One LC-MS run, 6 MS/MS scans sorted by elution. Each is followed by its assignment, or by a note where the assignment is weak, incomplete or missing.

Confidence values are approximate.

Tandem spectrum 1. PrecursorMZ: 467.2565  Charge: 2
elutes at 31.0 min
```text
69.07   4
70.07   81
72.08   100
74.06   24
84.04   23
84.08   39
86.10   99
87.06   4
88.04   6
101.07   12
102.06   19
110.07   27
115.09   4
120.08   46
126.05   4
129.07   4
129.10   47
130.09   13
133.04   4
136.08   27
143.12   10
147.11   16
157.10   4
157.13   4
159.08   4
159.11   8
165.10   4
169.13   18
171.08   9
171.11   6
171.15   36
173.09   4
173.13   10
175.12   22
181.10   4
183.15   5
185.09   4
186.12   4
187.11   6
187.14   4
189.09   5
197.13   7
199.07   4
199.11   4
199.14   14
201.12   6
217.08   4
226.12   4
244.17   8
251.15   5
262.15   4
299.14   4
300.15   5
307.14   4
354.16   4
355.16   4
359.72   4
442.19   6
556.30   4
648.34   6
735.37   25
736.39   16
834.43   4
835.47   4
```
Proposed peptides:
1) VVSPQEFK (prob. 0.60)
Fragment annotation: y1 (147.11), y5 (648.34), y6 (735.37), y7 (834.43), b2 (199.14), y1-H2O (129.10), y1-NH3 (130.09), a2 (171.15), internal-PQE (355.16), internal-SPQE (442.19), imm(P) (70.07), imm(V) (72.08), imm(E-H2O) (84.04), imm(K-NH3) (84.08), imm(Q) (101.07), imm(E) (102.06), imm(F) (120.08)

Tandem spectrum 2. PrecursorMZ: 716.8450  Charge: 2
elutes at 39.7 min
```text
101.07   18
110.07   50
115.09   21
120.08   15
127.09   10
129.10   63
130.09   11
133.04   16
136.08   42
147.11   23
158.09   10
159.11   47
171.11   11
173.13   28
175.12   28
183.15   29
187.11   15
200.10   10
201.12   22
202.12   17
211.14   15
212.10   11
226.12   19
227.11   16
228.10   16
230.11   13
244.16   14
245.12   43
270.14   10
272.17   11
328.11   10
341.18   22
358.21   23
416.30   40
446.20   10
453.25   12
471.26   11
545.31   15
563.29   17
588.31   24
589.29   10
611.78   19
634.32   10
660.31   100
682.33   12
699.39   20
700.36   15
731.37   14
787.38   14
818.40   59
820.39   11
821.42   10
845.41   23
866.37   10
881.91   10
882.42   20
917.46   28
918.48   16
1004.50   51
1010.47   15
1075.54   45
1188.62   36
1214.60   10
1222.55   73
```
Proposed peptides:
1) LPPDQAEYC[Carbamidomethyl]IAR (prob. 0.99)
Fragment annotation: y1 (175.12), y5 (682.33), y7 (882.42), y8 (1010.47), y10 (1222.55), y10^2 (611.78), y11^2 (660.31), b2 (211.14), y1-NH3 (158.09), a2 (183.15), imm(Q) (101.07), imm(C(cam)) (133.04), imm(Y) (136.08)

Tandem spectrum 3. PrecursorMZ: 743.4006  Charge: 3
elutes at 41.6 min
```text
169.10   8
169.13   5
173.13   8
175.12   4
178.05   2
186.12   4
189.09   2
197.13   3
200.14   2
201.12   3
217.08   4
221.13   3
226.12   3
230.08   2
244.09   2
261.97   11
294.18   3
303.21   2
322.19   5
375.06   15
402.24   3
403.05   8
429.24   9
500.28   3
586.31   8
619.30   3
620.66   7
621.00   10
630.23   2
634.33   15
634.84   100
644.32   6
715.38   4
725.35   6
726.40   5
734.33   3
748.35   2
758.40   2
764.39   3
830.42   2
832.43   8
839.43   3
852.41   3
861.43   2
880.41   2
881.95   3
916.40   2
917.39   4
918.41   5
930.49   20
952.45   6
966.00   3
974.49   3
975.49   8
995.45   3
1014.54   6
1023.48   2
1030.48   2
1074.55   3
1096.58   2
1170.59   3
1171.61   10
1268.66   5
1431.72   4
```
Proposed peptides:
1) SLPAPVAQRPDSPGGGLQAPGQK (prob. 0.90)
Fragment annotation: y4 (429.24), y5 (500.28), y12 (1096.58), y17^2 (832.43), y18^2 (881.95), y19^2 (930.49), y20^2 (966.00), y21^2 (1014.54), b2 (201.12), a2 (173.13)

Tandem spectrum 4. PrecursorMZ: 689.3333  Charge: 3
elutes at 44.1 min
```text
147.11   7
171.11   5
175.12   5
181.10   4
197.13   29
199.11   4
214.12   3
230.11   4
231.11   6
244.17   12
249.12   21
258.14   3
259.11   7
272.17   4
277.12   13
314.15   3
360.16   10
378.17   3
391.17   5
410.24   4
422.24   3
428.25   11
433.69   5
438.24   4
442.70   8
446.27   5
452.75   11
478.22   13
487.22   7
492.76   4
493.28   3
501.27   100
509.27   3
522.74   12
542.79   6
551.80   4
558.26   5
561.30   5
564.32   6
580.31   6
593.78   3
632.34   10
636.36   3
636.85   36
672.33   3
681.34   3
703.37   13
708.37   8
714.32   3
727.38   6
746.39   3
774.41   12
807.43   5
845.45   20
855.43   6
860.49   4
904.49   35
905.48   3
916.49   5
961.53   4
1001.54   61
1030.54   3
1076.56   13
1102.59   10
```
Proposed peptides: unknown

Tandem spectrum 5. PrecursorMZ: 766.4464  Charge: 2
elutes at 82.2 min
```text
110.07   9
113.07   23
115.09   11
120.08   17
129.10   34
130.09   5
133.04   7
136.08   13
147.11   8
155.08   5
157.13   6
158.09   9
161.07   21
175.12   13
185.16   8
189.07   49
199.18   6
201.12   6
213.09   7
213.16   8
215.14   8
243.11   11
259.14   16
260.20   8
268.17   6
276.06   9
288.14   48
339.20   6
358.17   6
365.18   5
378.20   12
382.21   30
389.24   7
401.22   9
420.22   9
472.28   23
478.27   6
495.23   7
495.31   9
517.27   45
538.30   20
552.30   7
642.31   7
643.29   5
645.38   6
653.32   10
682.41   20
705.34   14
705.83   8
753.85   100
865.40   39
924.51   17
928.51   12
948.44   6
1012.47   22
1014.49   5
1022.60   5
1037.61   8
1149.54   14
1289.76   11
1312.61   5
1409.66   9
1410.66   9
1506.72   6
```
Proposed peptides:
1) QLPLKFSNTLELK selected as M+1 (prob. 0.55)
Fragment annotation: y1 (147.11), y2 (260.20), y3 (389.24), y11 (1289.76), y11^2 (645.38), b3 (339.20), b8 (928.51), y1-H2O (129.10), y1-NH3 (130.09), imm(F) (120.08)

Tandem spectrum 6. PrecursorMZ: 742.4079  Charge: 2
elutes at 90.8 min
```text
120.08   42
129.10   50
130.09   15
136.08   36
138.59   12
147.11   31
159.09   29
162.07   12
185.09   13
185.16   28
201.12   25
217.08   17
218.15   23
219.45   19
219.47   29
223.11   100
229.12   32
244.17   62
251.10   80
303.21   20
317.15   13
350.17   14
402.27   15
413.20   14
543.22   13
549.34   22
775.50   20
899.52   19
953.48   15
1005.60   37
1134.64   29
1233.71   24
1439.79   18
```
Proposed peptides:
1) SYVETELIFALAK (prob. 0.99)
Fragment annotation: y1 (147.11), y2 (218.15), y4 (402.27), y5 (549.34), y7 (775.50), y9 (1005.60), y10 (1134.64), y11 (1233.71), b2 (251.10), b3 (350.17), y1-H2O (129.10), y1-NH3 (130.09), y2-NH3 (201.12), a2 (223.11), internal-VE (229.12), imm(F) (120.08), imm(Y) (136.08)

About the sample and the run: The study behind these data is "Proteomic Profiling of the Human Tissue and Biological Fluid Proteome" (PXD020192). Species of origin: Homo sapiens. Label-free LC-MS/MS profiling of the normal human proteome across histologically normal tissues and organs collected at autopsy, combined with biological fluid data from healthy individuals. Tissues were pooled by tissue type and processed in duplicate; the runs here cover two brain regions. Conditions of this sample: material: frontal cortex; clinical group: normal. Digest: trypsin. Acquisition details: instrument Q Exactive HF, fragmentation HCD.